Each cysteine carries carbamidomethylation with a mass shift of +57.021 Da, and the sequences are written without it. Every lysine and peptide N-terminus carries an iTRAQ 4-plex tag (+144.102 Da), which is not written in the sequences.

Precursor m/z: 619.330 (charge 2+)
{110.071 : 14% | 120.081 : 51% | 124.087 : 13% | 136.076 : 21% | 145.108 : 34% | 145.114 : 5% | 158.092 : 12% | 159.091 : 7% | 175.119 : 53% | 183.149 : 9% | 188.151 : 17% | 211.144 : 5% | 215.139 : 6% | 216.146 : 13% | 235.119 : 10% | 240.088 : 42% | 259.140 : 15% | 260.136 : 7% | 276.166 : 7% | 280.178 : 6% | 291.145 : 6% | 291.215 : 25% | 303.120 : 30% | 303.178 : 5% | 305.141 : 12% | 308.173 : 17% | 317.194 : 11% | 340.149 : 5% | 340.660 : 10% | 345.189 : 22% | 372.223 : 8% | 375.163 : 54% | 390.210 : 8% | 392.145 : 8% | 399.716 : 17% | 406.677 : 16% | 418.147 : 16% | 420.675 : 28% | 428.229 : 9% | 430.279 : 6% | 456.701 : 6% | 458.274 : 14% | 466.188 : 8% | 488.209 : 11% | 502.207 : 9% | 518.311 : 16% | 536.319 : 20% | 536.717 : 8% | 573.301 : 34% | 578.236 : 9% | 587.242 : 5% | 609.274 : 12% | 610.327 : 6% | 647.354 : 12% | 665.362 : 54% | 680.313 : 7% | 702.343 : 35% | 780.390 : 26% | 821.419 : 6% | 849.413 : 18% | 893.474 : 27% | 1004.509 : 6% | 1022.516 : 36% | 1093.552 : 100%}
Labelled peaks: 665.36 = y(5) | 175.12 = y(1) | 120.08 = immonium F | 1022.52 = y(8) | 702.34 = b(5) | 573.30 = b(4) | 145.11 = cleaved tag | 893.47 = y(7) | 780.39 = y(6) | 345.19 = b(2) | 536.32 = y(4) | 849.41 = b(6) | 188.15 = a(1) | 518.31 = y(4)-H2O | 259.14 = y(2)-NH3 | 458.27 = b(3) | 216.15 = b(1) | 647.35 = y(5)-H2O | 158.09 = y(1)-NH3 | 317.19 = a(2) | 372.22 = y(3)-NH3 | 392.15 = int N[Deamidated]EF | 276.17 = y(2) | 1004.51 = y(8)-H2O | 610.33 = parent-H2O 2+ | 430.28 = a(3) | 821.42 = a(6) | 215.14 = int LT
Proposed sequence: AELN[Deamidated]EFLTR (0.99)
Modified residues: deamidation on N4
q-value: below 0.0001
Species: Mus musculus

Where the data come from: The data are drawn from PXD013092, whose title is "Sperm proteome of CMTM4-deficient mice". The sample was sourced from Mus musculus. Sample conditions: material: sperm; itraq mix: Cmtm4 knockout and wild type. Digested with trypsin. Instrument = Q Exactive.